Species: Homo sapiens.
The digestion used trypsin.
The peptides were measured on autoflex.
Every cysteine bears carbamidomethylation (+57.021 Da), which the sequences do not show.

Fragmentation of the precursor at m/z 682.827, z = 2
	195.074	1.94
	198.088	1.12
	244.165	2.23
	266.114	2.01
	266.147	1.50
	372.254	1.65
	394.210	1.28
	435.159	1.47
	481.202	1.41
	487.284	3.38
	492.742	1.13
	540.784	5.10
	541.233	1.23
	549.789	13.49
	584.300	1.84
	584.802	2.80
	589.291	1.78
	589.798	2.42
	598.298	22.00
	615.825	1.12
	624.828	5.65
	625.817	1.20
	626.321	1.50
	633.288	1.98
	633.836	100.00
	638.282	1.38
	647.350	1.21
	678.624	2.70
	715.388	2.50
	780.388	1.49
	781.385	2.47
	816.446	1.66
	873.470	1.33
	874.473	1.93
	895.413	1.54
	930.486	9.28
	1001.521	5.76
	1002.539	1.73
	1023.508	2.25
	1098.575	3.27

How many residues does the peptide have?
Number of residues: 13.

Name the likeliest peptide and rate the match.
VS[Phospho]PAGGTLDDKPK
Reliability: 99%

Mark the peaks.
244.17 = y2 | 266.15 = b3-H3PO4 | 372.25 = y3 | 394.21 = b5-H3PO4 | 435.16 = b4 | 487.28 = y4 | 492.74 = y10-NH3^2+ | 540.78 = y11-H2O^2+ | 549.79 = y11^2+ | 584.30 = y5-H2O | 633.29 = y12^2+ | 633.84 = p-H3PO4^2+ | 715.39 = y6 | 780.39 = b9-H3PO4 | 816.45 = y7 | 873.47 = y8 | 895.41 = b10-H3PO4 | 930.49 = y9 | 1001.52 = y10 | 1023.51 = b11-H3PO4 | 1098.58 = y11